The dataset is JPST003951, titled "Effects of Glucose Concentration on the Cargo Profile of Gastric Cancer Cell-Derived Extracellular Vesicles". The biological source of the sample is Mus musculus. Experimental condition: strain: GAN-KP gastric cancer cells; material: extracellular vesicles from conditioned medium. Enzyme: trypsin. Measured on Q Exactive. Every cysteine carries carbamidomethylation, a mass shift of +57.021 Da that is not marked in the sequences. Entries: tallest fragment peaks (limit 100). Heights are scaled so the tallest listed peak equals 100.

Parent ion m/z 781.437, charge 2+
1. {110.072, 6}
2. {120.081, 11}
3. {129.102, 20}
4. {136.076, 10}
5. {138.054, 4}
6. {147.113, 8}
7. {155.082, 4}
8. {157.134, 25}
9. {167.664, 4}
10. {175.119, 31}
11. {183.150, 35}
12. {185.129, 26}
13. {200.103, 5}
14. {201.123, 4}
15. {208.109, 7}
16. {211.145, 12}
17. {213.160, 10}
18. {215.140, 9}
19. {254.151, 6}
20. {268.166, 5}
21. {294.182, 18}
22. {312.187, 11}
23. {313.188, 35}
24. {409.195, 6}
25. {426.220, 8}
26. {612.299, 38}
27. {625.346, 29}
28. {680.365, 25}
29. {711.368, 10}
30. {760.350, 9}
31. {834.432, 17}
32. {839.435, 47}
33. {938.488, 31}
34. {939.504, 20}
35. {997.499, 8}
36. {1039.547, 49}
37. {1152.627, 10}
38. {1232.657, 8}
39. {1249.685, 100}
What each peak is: y1 175.119 | y3 426.220 | y4 612.299 | y5 711.368 | y6 839.435 | y7 938.488 | y8 1039.547 | y9 1152.627 | y10 1249.685 | y10++ 625.346 | b2 185.129 | b3 313.188 | y3-NH3 409.195 | y11-H2O++ 680.365 | a2 157.134 | int. PI-CO 183.150 | int. AQ 200.103 | int. TV 201.123 | int. PI 211.145 | int. IT 215.140 | H immonium 110.072
Call: LAQPITVQVWNHR 0.99
Formula: C71H112N22O18 | Monoisotopic mass: 1560.8525 Da | Cleavages seen: 10 of 12 | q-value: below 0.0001 | Protein match: Calpain-5 (Capn5, O08688) | Observed mass: 1560.859 Da | Residues the ladder does not order: L1-A2, N11-H12